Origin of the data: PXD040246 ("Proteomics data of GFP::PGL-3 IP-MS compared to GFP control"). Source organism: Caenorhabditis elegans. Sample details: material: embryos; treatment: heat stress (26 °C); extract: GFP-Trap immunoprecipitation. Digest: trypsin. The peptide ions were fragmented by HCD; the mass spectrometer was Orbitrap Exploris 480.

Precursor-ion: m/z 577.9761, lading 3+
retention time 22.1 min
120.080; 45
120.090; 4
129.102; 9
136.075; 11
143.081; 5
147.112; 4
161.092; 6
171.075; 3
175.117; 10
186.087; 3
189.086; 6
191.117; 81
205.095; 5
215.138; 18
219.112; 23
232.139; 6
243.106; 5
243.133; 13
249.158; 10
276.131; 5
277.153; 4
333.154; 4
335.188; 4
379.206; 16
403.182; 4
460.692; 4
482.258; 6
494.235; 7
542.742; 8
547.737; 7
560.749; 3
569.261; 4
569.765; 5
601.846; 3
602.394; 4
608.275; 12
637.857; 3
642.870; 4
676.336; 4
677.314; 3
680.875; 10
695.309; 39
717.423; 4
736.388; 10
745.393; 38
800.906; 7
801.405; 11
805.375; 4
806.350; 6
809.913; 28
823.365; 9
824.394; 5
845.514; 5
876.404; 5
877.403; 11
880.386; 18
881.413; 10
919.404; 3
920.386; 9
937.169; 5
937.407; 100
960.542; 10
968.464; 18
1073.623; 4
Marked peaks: 175.117 -> y(1), 215.138 -> a(2), 243.133 -> b(2), 601.846 -> y(10)^2, 602.394 -> y(5), 680.875 -> y(12)^2, 717.423 -> y(6), 736.388 -> y(13)-H2O^2, 745.393 -> y(13)^2, 800.906 -> y(14)-H2O^2, 801.405 -> y(14)-NH3^2, 809.913 -> y(14)^2, 845.514 -> y(7), 960.542 -> y(8), 1073.623 -> y(9)
ID: IEESAEIDKDSVIKR, 0.99
Modifications: none; Chemical formula: C73H126N20O28; Monoisotopic mass: 1730.9050 Da; Backbone bonds with an ion: 10 of 14; Protein match: Translation initiation factor eIF2B subunit gamma (eif-2Bgamma, P80361); Order not shown by the fragments: S4-A5, S11-K14